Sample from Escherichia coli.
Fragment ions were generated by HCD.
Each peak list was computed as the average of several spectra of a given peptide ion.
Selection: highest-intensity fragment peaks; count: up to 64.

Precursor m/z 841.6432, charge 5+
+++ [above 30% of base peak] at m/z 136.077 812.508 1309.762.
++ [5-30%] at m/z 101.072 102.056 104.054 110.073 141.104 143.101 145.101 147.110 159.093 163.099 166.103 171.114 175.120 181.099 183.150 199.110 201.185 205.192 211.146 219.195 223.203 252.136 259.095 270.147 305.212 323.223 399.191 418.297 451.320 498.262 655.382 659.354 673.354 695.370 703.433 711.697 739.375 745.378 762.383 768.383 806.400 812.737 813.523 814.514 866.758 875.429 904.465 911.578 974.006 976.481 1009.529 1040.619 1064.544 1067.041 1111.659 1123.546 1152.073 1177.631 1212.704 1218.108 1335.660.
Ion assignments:
y1	175.120
y7	812.508
y8	911.578
y9	1040.619
y10	1111.659
y11	1212.704
y12	1309.762
y12++	655.382
b4	695.370
b14++	974.006
b15++	1009.529
b15+++	673.354
b16++	1067.041
b16+++	711.697
b17+++	745.378
b19++	1218.108
b20+++	866.758
b18-H2O++	1152.073
internal-PT-CO	171.114
internal-PT-H2O	181.099
internal-PL-CO	183.150
internal-PT	199.110
internal-PL	211.146
internal-PTA-H2O	252.136
internal-EE	259.095
internal-PTA	270.147
internal-PTAE	399.191
internal-PTAEV	498.262
imm. E	102.056
imm. H	110.073
imm. Y	136.077
whole tag	305.212
y7 iso1	813.523
y7 iso2	814.514
ID: [iTRAQ8plex]-FAGDLFHTRPLEEEADTSNYALIPTAEVPLTNLVR (90%)
Mods: an iTRAQ 8-plex tag on the N-terminus
Molecular formula: C182[13C]7H295N48[15N]O59
Intensity explained: 64%
Bonds covered: 14 of 34
Protein match: Serine--tRNA ligase (serS, P0A8L1)
Residues: 213-247
Taxon: Escherichia coli
Residues whose order the peaks leave open: F1-D4, L5-E14, S18-N19, A21-I23, P29-V34